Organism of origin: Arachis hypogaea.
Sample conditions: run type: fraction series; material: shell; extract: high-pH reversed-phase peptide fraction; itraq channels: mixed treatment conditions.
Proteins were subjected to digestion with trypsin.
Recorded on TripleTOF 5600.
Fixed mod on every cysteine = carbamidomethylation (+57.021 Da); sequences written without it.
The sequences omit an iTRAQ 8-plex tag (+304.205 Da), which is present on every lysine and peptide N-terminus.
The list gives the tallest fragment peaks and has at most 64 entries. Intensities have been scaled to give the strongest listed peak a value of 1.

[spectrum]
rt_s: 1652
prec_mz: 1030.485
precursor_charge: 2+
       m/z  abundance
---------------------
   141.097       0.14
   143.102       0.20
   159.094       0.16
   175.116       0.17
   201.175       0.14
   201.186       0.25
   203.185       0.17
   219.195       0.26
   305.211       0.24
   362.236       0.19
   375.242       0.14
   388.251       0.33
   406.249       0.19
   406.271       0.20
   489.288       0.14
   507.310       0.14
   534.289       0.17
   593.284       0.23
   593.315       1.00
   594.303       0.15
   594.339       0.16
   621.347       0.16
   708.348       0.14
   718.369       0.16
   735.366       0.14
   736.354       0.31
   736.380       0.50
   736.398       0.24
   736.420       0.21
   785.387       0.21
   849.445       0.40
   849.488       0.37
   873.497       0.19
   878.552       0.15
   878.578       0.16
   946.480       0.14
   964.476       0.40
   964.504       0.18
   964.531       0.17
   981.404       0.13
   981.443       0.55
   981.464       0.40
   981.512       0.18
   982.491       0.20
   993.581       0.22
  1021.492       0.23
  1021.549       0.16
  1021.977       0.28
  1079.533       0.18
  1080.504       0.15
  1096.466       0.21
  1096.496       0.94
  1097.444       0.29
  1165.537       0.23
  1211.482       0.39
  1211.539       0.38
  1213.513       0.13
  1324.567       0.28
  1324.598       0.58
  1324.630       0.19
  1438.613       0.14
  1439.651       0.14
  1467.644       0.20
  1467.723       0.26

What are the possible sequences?
TTNDIN[Deamidated]DSWDSMISR - 99%

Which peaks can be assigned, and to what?
y5+: 593.315
y11+: 1324.598
y8+: 981.443
b4+: 736.380
b5+: 849.445
b6+: 964.476
y10+: 1211.482
precursor-NH3++: 1021.977
tag ion: 305.211
precursor-H2O++: 1021.492
y9+: 1096.466
b10+: 1467.644
b7+: 1079.533
y1+: 175.116
b4-H2O+: 718.369
W immonium: 159.094
b3+: 621.347
a10+: 1439.651
b2-H2O+: 489.288
b6-H2O+: 946.480
b2+: 507.310
y6+: 708.348
y3+: 375.242